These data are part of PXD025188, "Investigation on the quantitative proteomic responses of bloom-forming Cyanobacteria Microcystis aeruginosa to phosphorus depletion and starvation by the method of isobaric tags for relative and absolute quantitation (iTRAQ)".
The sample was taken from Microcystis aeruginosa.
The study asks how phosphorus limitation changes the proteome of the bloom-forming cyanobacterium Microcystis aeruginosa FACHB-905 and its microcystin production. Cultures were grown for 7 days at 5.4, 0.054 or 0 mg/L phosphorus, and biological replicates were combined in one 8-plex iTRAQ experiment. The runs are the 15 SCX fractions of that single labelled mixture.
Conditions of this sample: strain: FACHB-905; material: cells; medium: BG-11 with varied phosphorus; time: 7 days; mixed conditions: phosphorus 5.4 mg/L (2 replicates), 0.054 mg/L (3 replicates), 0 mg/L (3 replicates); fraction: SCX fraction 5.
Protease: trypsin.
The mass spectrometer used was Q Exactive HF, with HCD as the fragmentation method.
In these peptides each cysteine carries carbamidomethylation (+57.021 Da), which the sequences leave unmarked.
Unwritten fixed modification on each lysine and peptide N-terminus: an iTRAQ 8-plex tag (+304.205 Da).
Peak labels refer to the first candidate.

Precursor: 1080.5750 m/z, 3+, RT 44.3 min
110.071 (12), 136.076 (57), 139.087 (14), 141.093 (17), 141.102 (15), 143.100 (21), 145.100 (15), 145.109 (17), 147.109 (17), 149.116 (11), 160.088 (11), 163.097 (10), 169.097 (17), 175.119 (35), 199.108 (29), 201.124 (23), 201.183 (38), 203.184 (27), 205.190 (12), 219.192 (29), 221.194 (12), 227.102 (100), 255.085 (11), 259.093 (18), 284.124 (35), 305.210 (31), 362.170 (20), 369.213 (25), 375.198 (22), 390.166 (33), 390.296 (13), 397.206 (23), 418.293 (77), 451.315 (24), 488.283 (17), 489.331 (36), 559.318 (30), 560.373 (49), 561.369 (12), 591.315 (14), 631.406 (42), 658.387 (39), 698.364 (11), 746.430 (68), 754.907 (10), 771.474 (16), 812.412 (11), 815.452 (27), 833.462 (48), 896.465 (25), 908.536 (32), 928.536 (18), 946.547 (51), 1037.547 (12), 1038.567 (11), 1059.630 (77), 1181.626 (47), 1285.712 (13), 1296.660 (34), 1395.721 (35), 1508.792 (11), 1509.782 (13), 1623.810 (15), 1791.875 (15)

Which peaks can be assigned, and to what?
175.119 → y(1) +R
375.198 → y(3) +AE
488.283 → y(4) +L
559.318 → y(5) +A
658.387 → y(6) +V
771.474 → y(7) +I
908.536 → y(8) +H
1181.626 → y(11) +GSE
591.315 → y(11)(2+)
1296.660 → y(12) +D
1395.721 → y(13) +V
698.364 → y(13)(2+)
1508.792 → y(14) +I
754.907 → y(14)(2+)
1623.810 → y(15) +D
812.412 → y(15)(2+)
896.465 → y(17)(2+) +PA
418.293 → b(1) +I
489.331 → b(2) +A
560.373 → b(3) +A
631.406 → b(4) +A
746.430 → b(5) +N[Deamidated]
833.462 → b(6) +S
946.547 → b(7) +I
1059.630 → b(8) +L
1285.712 → b(10) +PE
815.452 → b(6)-18
928.536 → b(7)-18
390.296 → a(1)
141.102 → internal PA-28
169.097 → internal PA
199.108 → internal PE-28
201.124 → internal SI
227.102 → internal PE
284.124 → internal PAD
390.166 → internal PEY
397.206 → internal PADI
110.071 → immonium H
136.076 → immonium Y
305.210 → tag ion

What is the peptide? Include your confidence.
IAAAN[Deamidated]SILPEYPADIVDGSEHIVALAER
Chance of being right: 0.99

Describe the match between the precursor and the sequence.
The theoretical m/z is 1080.5749, which gives an error of +0.1 ppm.

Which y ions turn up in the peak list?
y1, y3, y4, y5, y6, y7, y8, y11, y12, y13, y14, y15 and y17.

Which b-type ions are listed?
b1, b2, b3, b4, b5, b6, b7, b8 and b10.

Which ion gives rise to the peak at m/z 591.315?
The peak at m/z 591.315 belongs to y(11)(2+), i.e. the last 11 residues (GSEHIVALAER), charge 2+.